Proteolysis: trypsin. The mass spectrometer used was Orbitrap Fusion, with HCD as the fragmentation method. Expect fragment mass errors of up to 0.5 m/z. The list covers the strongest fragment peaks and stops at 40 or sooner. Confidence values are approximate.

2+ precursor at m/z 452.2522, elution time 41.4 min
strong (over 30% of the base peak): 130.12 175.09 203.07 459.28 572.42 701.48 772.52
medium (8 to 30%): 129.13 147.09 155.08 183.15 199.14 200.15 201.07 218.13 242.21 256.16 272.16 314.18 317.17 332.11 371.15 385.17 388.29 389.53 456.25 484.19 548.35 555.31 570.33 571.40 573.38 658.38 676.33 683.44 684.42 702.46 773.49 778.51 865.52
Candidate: MAELAAVAK, 0.99
PTMs: none; Calculated mass: 902.4895 Da; Error: +0.3 ppm; Bonds covered: 8 of 8; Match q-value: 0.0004; Observed mass: 902.490 Da; Order not fixed by the main ion series: none
Peak labels:
y1-H2O 129.13
y1 147.09
a2 175.09
y2-H2O 200.15
b2 203.07
y2 218.13
b3-H2O 314.18
y3 317.17
b3 332.11
y4 388.29
y5 459.28
y6-NH3 555.31
y6 572.42
y6 13C 573.38
a7 658.38
y7-H2O 683.44
y7 701.48
y7 13C 702.46
y8 772.52
y8 13C 773.49